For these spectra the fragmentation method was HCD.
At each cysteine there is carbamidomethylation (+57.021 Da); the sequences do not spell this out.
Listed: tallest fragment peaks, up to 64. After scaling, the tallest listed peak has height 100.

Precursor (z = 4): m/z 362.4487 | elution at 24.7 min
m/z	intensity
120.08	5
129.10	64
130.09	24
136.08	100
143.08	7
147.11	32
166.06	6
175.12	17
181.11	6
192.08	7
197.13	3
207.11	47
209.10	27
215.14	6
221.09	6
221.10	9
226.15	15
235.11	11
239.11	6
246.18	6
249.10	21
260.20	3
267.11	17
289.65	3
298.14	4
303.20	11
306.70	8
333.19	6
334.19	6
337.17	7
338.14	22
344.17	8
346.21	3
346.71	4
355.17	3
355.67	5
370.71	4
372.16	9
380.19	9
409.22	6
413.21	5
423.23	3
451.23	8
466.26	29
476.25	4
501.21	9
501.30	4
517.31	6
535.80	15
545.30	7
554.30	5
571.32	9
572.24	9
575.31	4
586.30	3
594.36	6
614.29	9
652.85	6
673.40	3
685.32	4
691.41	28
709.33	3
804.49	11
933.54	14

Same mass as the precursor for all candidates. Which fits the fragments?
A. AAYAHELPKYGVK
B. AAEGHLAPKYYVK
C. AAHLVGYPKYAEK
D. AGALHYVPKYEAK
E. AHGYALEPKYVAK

The answer is AAYAHELPKYGVK, option A.

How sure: 0.99
Marked peaks: 129.10 y1-18; 130.09 y1-17; 136.08 Y immonium; 143.08 b2; 147.11 y1; 246.18 y2; 303.20 y3; 338.14 internal AHE; 346.21 y6(2+); 372.16 internal YAH; 380.19 internal HEL; 451.23 internal AHEL; 466.26 y4; 501.21 internal YAHE; 535.80 y9(2+); 545.30 internal PKYGV; 571.32 y10(2+); 594.36 y5; 652.85 y11(2+); 691.41 y6; 804.49 y7; 933.54 y8